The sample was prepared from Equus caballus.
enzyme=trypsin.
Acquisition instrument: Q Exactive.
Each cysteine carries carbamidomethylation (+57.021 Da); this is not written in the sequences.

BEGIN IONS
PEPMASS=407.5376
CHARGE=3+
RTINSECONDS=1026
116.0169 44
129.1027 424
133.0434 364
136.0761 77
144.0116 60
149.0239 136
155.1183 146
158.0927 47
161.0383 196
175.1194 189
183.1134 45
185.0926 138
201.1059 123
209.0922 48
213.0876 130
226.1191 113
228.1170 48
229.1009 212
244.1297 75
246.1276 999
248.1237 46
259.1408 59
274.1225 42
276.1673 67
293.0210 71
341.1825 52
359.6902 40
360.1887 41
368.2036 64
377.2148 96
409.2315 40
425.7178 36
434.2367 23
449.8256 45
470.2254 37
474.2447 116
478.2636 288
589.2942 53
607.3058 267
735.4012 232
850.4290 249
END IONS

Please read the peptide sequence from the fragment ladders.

From precursor m/z 407.5376 and charge 3+, the neutral mass comes to 1219.591 Da.

The y ions, taken from the C-terminus, build up from water plus a proton (19.018):
y1 175.1194: +156.1016 = R
y2 276.1673: +101.0479 = T
y3 377.2148: +101.0475 = T
y4 478.2636: +101.0488 = T
y5 607.3058: +129.0422 = E
y6 735.4012: +128.0954 = K
y7 850.4290: +115.0278 = D
Gap between the last y ion and the whole peptide (MH+): 370.17 = residues not identified by this step

What the steps support is {370.17}DKETTTR; they leave the rest open.

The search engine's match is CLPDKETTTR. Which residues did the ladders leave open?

370.17: C[+57.0215]LP, 370.167 by calculation
The peptide's calculated mass is 1219.587 Da.

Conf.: high
Assigned peaks: 133.04 (a1); 158.09 (y1-NH3); 175.12 (y1); 185.09 (PD-CO internal); 213.09 (PD internal); 244.13 (DK internal); 246.13 (a2); 259.14 (y2-NH3); 274.12 (b2); 276.17 (y2); 341.18 (PDK internal); 359.69 (y6-NH3++); 360.19 (y3-NH3); 368.20 (y6++); 377.21 (y3); 425.72 (y7++); 470.23 (PDKE internal); 474.24 (y8++); 478.26 (y4); 589.29 (y5-H2O); 607.31 (y5); 735.40 (y6); 850.43 (y7)